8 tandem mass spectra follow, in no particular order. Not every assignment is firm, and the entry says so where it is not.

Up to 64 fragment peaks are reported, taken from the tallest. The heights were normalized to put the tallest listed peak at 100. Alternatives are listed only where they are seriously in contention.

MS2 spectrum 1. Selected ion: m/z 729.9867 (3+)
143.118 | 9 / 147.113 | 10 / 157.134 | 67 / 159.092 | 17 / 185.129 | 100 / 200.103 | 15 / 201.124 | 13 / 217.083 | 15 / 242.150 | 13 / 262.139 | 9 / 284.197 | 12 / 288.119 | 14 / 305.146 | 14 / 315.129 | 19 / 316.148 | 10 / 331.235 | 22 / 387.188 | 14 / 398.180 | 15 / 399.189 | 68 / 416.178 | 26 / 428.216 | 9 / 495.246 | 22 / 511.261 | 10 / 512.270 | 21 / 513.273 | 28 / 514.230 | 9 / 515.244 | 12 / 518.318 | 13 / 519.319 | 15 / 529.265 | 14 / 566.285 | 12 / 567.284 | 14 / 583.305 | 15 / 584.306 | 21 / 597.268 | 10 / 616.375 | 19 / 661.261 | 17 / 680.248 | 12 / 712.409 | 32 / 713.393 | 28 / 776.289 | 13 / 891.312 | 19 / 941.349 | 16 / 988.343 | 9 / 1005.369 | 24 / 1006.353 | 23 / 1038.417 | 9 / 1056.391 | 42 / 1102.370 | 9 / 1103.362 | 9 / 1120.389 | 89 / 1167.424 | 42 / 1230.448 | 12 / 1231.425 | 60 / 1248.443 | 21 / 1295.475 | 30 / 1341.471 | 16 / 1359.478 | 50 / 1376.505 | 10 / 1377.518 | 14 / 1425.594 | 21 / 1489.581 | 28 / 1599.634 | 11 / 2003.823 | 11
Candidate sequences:
1. IAVTDAQLQQN[Deamidated]NDDM[Oxidation]DHDK	tentative, 55%
2. IAVTDAQLQQNN[Deamidated]DDM[Oxidation]DHDK	tentative, 40%
Positional isomers that this scan does not fully resolve.
What each peak is (first sequence):
143.118 | 9 <unassigned> / 147.113 | 10 <y1> / 157.134 | 67 <a2> / 159.092 | 17 <unassigned> / 185.129 | 100 <b2> / 200.103 | 15 <y3++> / 201.124 | 13 <internal-VT> / 217.083 | 15 <internal-TD> / 242.150 | 13 <internal-QL> / 262.139 | 9 <y2> / 284.197 | 12 <b3> / 288.119 | 14 <internal-TDA> / 305.146 | 14 <unassigned> / 315.129 | 19 <internal-DAQ> / 316.148 | 10 <internal-VTD> / 331.235 | 22 <unassigned> / 387.188 | 14 <internal-AVTD> / 398.180 | 15 <unassigned> / 399.189 | 68 <unassigned> / 416.178 | 26 <internal-TDAQ> / 428.216 | 9 <internal-DAQL> / 495.246 | 22 <unassigned> / 511.261 | 10 <unassigned> / 512.270 | 21 <unassigned> / 513.273 | 28 <unassigned> / 514.230 | 9 <y4> / 515.244 | 12 <unassigned> / 518.318 | 13 <unassigned> / 519.319 | 15 <unassigned> / 529.265 | 14 <unassigned> / 566.285 | 12 <unassigned> / 567.284 | 14 <unassigned> / 583.305 | 15 <unassigned> / 584.306 | 21 <unassigned> / 597.268 | 10 <y5-CH4SO> / 616.375 | 19 <unassigned> / 661.261 | 17 <y5> / 680.248 | 12 <y11-NH3++> / 712.409 | 32 <unassigned> / 713.393 | 28 <unassigned> / 776.289 | 13 <y6> / 891.312 | 19 <y7> / 941.349 | 16 <unassigned> / 988.343 | 9 <y8-NH3> / 1005.369 | 24 <y8> / 1006.353 | 23 <unassigned> / 1038.417 | 9 <unassigned> / 1056.391 | 42 <y9-CH4SO> / 1102.370 | 9 <y9-H2O> / 1103.362 | 9 <y9-NH3> / 1120.389 | 89 <y9> / 1167.424 | 42 <unassigned> / 1230.448 | 12 <y10-H2O> / 1231.425 | 60 <y10-NH3> / 1248.443 | 21 <y10> / 1295.475 | 30 <unassigned> / 1341.471 | 16 <unassigned> / 1359.478 | 50 <y11-NH3> / 1376.505 | 10 <y11> / 1377.518 | 14 <y11 M+1> / 1425.594 | 21 <y12-CH4SO> / 1489.581 | 28 <y12> / 1599.634 | 11 <y13-H2O> / 2003.823 | 11 <y17>

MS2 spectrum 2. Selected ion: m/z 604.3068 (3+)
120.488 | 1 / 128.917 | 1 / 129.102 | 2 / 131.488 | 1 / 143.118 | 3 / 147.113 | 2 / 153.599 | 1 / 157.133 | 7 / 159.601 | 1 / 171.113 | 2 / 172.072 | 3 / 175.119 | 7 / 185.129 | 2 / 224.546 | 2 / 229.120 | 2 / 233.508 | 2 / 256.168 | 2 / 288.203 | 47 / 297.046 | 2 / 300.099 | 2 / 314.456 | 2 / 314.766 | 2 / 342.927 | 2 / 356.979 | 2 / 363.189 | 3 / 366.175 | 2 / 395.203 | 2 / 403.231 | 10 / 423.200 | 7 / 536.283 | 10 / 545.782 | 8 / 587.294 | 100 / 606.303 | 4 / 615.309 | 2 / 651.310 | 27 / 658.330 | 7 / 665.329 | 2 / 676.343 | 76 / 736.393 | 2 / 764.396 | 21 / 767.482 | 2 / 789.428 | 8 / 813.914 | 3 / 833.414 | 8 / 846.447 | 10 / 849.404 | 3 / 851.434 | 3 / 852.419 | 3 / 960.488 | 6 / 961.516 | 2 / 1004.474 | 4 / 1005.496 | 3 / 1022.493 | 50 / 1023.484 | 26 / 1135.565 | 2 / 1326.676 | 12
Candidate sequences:
1. VADHIDISNGLAW[Oxidation]DLR	fair, 75%
What each peak is:
120.488 | 1 <unassigned> / 128.917 | 1 <unassigned> / 129.102 | 2 <unassigned> / 131.488 | 1 <unassigned> / 143.118 | 3 <a2> / 147.113 | 2 <unassigned> / 153.599 | 1 <unassigned> / 157.133 | 7 <internal-LA-CO> / 159.601 | 1 <unassigned> / 171.113 | 2 <b2> / 172.072 | 3 <internal-NG> / 175.119 | 7 <y1> / 185.129 | 2 <internal-LA> / 224.546 | 2 <unassigned> / 229.120 | 2 <internal-ID> / 233.508 | 2 <unassigned> / 256.168 | 2 <unassigned> / 288.203 | 47 <y2> / 297.046 | 2 <unassigned> / 300.099 | 2 <unassigned> / 314.456 | 2 <unassigned> / 314.766 | 2 <unassigned> / 342.927 | 2 <unassigned> / 356.979 | 2 <unassigned> / 363.189 | 3 <unassigned> / 366.175 | 2 <unassigned> / 395.203 | 2 <a4> / 403.231 | 10 <y3> / 423.200 | 7 <b4> / 536.283 | 10 <b5> / 545.782 | 8 <unassigned> / 587.294 | 100 <y4-H2O> / 606.303 | 4 <unassigned> / 615.309 | 2 <unassigned> / 651.310 | 27 <b6> / 658.330 | 7 <y5-H2O> / 665.329 | 2 <unassigned> / 676.343 | 76 <y5> / 736.393 | 2 <unassigned> / 764.396 | 21 <b7> / 767.482 | 2 <unassigned> / 789.428 | 8 <y6> / 813.914 | 3 <unassigned> / 833.414 | 8 <b8-H2O> / 846.447 | 10 <y7> / 849.404 | 3 <unassigned> / 851.434 | 3 <b8> / 852.419 | 3 <unassigned> / 960.488 | 6 <y8> / 961.516 | 2 <unassigned> / 1004.474 | 4 <b10-H2O> / 1005.496 | 3 <unassigned> / 1022.493 | 50 <b10> / 1023.484 | 26 <unassigned> / 1135.565 | 2 <unassigned> / 1326.676 | 12 <unassigned>

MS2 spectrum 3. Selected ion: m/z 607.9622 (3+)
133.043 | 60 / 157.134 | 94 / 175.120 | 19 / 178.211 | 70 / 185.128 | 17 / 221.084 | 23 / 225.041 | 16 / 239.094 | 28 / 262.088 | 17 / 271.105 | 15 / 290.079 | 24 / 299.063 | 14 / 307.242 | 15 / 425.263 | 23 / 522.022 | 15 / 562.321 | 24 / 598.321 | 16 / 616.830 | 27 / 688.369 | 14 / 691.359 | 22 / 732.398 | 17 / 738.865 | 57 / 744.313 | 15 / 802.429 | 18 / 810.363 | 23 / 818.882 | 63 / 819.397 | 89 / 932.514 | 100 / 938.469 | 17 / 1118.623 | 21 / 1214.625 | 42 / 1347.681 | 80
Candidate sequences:
1. ALC[Carbamidomethyl]EN[Deamidated]NSVLQEHHLR as its M+1 isotope	good, 85%
What each peak is:
133.043 | 60 <immonium C(cam)> / 157.134 | 94 <a2> / 175.120 | 19 <y1> / 178.211 | 70 <unassigned> / 185.128 | 17 <b2> / 221.084 | 23 <unassigned> / 225.041 | 16 <unassigned> / 239.094 | 28 <unassigned> / 262.088 | 17 <internal-C[Carbamidomethyl]E-CO> / 271.105 | 15 <unassigned> / 290.079 | 24 <internal-C[Carbamidomethyl]E> / 299.063 | 14 <unassigned> / 307.242 | 15 <unassigned> / 425.263 | 23 <y3> / 522.022 | 15 <unassigned> / 562.321 | 24 <y4> / 598.321 | 16 <unassigned> / 616.830 | 27 <y10++> / 688.369 | 14 <unassigned> / 691.359 | 22 <y5> / 732.398 | 17 <unassigned> / 738.865 | 57 <y12++> / 744.313 | 15 <unassigned> / 802.429 | 18 <unassigned> / 810.363 | 23 <y13-NH3++> / 818.882 | 63 <y13++> / 819.397 | 89 <unassigned> / 932.514 | 100 <y7> / 938.469 | 17 <unassigned> / 1118.623 | 21 <y9> / 1214.625 | 42 <y10-H2O> / 1347.681 | 80 <y11>

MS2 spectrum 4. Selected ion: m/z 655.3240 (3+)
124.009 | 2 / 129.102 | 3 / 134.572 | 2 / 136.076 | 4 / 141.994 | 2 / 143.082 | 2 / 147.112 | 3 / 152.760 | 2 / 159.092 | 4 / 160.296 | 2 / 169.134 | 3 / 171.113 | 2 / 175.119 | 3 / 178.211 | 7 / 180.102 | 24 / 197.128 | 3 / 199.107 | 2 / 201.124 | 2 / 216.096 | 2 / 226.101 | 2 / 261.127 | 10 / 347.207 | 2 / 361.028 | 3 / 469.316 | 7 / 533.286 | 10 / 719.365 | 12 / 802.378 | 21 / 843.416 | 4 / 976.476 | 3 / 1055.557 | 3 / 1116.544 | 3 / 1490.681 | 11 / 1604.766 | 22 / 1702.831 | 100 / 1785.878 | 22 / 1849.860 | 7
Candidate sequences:
1. LM[Oxidation]VINRDEEQWWTAR as its M+1 isotope	firm, 99%
What each peak is:
124.009 | 2 <unassigned> / 129.102 | 3 <unassigned> / 134.572 | 2 <unassigned> / 136.076 | 4 <unassigned> / 141.994 | 2 <unassigned> / 143.082 | 2 <unassigned> / 147.112 | 3 <unassigned> / 152.760 | 2 <unassigned> / 159.092 | 4 <immonium W> / 160.296 | 2 <unassigned> / 169.134 | 3 <unassigned> / 171.113 | 2 <unassigned> / 175.119 | 3 <y1> / 178.211 | 7 <unassigned> / 180.102 | 24 <unassigned> / 197.128 | 3 <b2-CH4SO> / 199.107 | 2 <unassigned> / 201.124 | 2 <unassigned> / 216.096 | 2 <unassigned> / 226.101 | 2 <unassigned> / 261.127 | 10 <b2> / 347.207 | 2 <y3> / 361.028 | 3 <unassigned> / 469.316 | 7 <unassigned> / 533.286 | 10 <y4> / 719.365 | 12 <y5> / 802.378 | 21 <y12++> / 843.416 | 4 <y13-NH3++> / 976.476 | 3 <y7> / 1055.557 | 3 <unassigned> / 1116.544 | 3 <b9> / 1490.681 | 11 <y11> / 1604.766 | 22 <unassigned> / 1702.831 | 100 <y13> / 1785.878 | 22 <y14-CH4SO> / 1849.860 | 7 <y14>

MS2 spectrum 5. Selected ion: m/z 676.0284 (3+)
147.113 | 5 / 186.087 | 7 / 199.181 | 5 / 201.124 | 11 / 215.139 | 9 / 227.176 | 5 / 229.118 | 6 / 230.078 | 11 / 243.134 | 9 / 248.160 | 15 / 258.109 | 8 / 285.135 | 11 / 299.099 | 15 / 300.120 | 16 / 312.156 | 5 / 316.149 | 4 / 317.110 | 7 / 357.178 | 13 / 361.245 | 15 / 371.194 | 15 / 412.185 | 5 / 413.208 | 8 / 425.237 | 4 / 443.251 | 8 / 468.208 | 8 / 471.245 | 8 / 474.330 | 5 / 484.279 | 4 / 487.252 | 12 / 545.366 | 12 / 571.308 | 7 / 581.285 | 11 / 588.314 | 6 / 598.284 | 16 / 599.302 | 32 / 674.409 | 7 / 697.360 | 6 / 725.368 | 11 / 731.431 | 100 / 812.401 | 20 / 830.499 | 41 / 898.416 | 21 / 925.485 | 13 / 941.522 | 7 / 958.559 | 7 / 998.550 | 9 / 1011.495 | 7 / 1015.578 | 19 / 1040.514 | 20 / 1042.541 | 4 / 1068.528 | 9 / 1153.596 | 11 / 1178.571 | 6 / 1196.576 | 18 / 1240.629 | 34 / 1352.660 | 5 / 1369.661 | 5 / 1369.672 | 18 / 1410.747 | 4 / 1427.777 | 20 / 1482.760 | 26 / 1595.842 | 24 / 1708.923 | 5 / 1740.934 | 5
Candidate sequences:
1. LEN[Deamidated]LQPSDLGQVGEAIITK	fair, 75%
2. LENLQ[Deamidated]PSDLGQVGEAIITK	speculative, 15%
Positional isomers that this scan does not fully resolve.
What each peak is (first sequence):
147.113 | 5 <y1> / 186.087 | 7 <internal-GQ> / 199.181 | 5 <internal-II-CO> / 201.124 | 11 <internal-N[Deamidated]L-CO> / 215.139 | 9 <a2> / 227.176 | 5 <internal-II> / 229.118 | 6 <internal-N[Deamidated]L> / 230.078 | 11 <unassigned> / 243.134 | 9 <b2> / 248.160 | 15 <y2> / 258.109 | 8 <internal-GEA> / 285.135 | 11 <unassigned> / 299.099 | 15 <unassigned> / 300.120 | 16 <internal-PSD> / 312.156 | 5 <unassigned> / 316.149 | 4 <internal-SDL> / 317.110 | 7 <unassigned> / 357.178 | 13 <internal-N[Deamidated]LQ> / 361.245 | 15 <y3> / 371.194 | 15 <internal-GEAI> / 412.185 | 5 <unassigned> / 413.208 | 8 <unassigned> / 425.237 | 4 <unassigned> / 443.251 | 8 <a4> / 468.208 | 8 <unassigned> / 471.245 | 8 <b4> / 474.330 | 5 <y4> / 484.279 | 4 <unassigned> / 487.252 | 12 <unassigned> / 545.366 | 12 <y5> / 571.308 | 7 <a5> / 581.285 | 11 <unassigned> / 588.314 | 6 <unassigned> / 598.284 | 16 <internal-PSDLGQ> / 599.302 | 32 <b5> / 674.409 | 7 <y6> / 697.360 | 6 <unassigned> / 725.368 | 11 <unassigned> / 731.431 | 100 <y7> / 812.401 | 20 <unassigned> / 830.499 | 41 <y8> / 898.416 | 21 <b8> / 925.485 | 13 <unassigned> / 941.522 | 7 <y9-NH3> / 958.559 | 7 <y9> / 998.550 | 9 <y10-NH3> / 1011.495 | 7 <b9> / 1015.578 | 19 <y10> / 1040.514 | 20 <unassigned> / 1042.541 | 4 <unassigned> / 1068.528 | 9 <b10> / 1153.596 | 11 <unassigned> / 1178.571 | 6 <b11-H2O> / 1196.576 | 18 <b11> / 1240.629 | 34 <unassigned> / 1352.660 | 5 <b13> / 1369.661 | 5 <unassigned> / 1369.672 | 18 <unassigned> / 1410.747 | 4 <y14-NH3> / 1427.777 | 20 <y14> / 1482.760 | 26 <unassigned> / 1595.842 | 24 <unassigned> / 1708.923 | 5 <unassigned> / 1740.934 | 5 <unassigned>

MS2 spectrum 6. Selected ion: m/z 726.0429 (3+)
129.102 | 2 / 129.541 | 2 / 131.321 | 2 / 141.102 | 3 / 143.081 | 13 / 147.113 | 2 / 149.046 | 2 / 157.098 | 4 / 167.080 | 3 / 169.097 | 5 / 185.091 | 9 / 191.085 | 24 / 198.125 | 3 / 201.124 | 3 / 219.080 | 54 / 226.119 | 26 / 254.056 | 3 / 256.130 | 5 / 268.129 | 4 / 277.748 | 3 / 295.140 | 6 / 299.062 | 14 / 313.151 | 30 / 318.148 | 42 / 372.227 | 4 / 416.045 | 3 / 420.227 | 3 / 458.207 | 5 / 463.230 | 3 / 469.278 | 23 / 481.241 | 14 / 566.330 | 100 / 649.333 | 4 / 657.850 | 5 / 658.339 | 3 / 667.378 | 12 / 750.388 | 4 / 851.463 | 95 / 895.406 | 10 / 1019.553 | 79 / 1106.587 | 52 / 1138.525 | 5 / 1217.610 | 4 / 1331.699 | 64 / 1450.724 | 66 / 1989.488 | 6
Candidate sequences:
1. SMVISASPAPQSPAPSTPPPQK as its M+1 isotope	firm, 99%
What each peak is:
129.102 | 2 <y1-H2O> / 129.541 | 2 <unassigned> / 131.321 | 2 <unassigned> / 141.102 | 3 <internal-PA-CO> / 143.081 | 13 <unassigned> / 147.113 | 2 <y1> / 149.046 | 2 <unassigned> / 157.098 | 4 <internal-SP-CO> / 167.080 | 3 <internal-SP-H2O> / 169.097 | 5 <internal-PA> / 185.091 | 9 <internal-SP> / 191.085 | 24 <a2> / 198.125 | 3 <internal-PQ-CO> / 201.124 | 3 <internal-IS> / 219.080 | 54 <b2> / 226.119 | 26 <internal-PQ> / 254.056 | 3 <unassigned> / 256.130 | 5 <internal-ASP> / 268.129 | 4 <unassigned> / 277.748 | 3 <unassigned> / 295.140 | 6 <internal-PQS-H2O> / 299.062 | 14 <unassigned> / 313.151 | 30 <internal-PQS> / 318.148 | 42 <b3> / 372.227 | 4 <y3> / 416.045 | 3 <unassigned> / 420.227 | 3 <internal-PPPQ> / 458.207 | 5 <unassigned> / 463.230 | 3 <unassigned> / 469.278 | 23 <y4> / 481.241 | 14 <internal-PAPQS> / 566.330 | 100 <y5> / 649.333 | 4 <unassigned> / 657.850 | 5 <unassigned> / 658.339 | 3 <unassigned> / 667.378 | 12 <y6> / 750.388 | 4 <unassigned> / 851.463 | 95 <y8> / 895.406 | 10 <unassigned> / 1019.553 | 79 <y10> / 1106.587 | 52 <y11> / 1138.525 | 5 <unassigned> / 1217.610 | 4 <y12-NH3> / 1331.699 | 64 <y13> / 1450.724 | 66 <unassigned> / 1989.488 | 6 <unassigned>

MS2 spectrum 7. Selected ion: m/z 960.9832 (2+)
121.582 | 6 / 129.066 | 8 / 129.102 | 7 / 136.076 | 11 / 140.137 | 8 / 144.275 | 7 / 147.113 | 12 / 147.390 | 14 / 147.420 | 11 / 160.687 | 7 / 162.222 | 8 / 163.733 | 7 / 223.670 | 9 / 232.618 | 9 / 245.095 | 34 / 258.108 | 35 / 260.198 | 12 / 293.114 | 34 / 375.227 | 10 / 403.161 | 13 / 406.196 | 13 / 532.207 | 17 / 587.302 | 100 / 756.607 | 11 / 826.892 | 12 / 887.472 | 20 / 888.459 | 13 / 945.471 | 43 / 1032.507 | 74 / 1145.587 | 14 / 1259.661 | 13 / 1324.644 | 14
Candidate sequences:
1. EQYELLISPNFPN[Deamidated]DIK	firm, 98%
What each peak is:
121.582 | 6 <unassigned> / 129.066 | 8 <unassigned> / 129.102 | 7 <y1-H2O> / 136.076 | 11 <immonium Y> / 140.137 | 8 <unassigned> / 144.275 | 7 <unassigned> / 147.113 | 12 <y1> / 147.390 | 14 <unassigned> / 147.420 | 11 <unassigned> / 160.687 | 7 <unassigned> / 162.222 | 8 <unassigned> / 163.733 | 7 <unassigned> / 223.670 | 9 <unassigned> / 232.618 | 9 <unassigned> / 245.095 | 34 <unassigned> / 258.108 | 35 <b2> / 260.198 | 12 <y2> / 293.114 | 34 <internal-YE> / 375.227 | 10 <y3> / 403.161 | 13 <b3-H2O> / 406.196 | 13 <internal-YEL> / 532.207 | 17 <b4-H2O> / 587.302 | 100 <y5> / 756.607 | 11 <unassigned> / 826.892 | 12 <unassigned> / 887.472 | 20 <y15-H2O++> / 888.459 | 13 <unassigned> / 945.471 | 43 <y8> / 1032.507 | 74 <y9> / 1145.587 | 14 <y10> / 1259.661 | 13 <unassigned> / 1324.644 | 14 <unassigned>

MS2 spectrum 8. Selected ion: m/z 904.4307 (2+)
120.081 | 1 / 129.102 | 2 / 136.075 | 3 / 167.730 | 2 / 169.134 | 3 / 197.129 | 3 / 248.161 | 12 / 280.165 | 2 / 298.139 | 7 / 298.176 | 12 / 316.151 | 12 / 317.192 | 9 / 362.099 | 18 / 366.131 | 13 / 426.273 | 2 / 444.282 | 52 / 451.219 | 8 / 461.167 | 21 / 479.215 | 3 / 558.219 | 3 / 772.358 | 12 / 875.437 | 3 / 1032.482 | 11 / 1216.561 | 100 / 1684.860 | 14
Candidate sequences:
1. LSDYLPSPYPNEN[Deamidated]AAR	tentative, 60%
2. LSDYLPSPYPN[Deamidated]ENAAR	speculative, 30%
Positional isomers that this scan does not fully resolve.
What each peak is (first sequence):
120.081 | 1 <unassigned> / 129.102 | 2 <unassigned> / 136.075 | 3 <immonium Y> / 167.730 | 2 <unassigned> / 169.134 | 3 <unassigned> / 197.129 | 3 <unassigned> / 248.161 | 12 <unassigned> / 280.165 | 2 <internal-LPS-H2O> / 298.139 | 7 <b3-H2O> / 298.176 | 12 <internal-LPS> / 316.151 | 12 <b3> / 317.192 | 9 <y3> / 362.099 | 18 <unassigned> / 366.131 | 13 <internal-SDY> / 426.273 | 2 <unassigned> / 444.282 | 52 <unassigned> / 451.219 | 8 <a4> / 461.167 | 21 <unassigned> / 479.215 | 3 <b4> / 558.219 | 3 <unassigned> / 772.358 | 12 <y7> / 875.437 | 3 <unassigned> / 1032.482 | 11 <y9> / 1216.561 | 100 <y11> / 1684.860 | 14 <unassigned>

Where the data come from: The study's record names Spodoptera frugiperda and Trichoplusia ni. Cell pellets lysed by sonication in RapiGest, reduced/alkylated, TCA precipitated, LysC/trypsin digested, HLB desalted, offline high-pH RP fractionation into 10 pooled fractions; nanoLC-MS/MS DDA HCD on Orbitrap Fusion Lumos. Enzyme: trypsin. Fragment m/z values are singly charged equivalents where a charge could be assigned, and as recorded otherwise.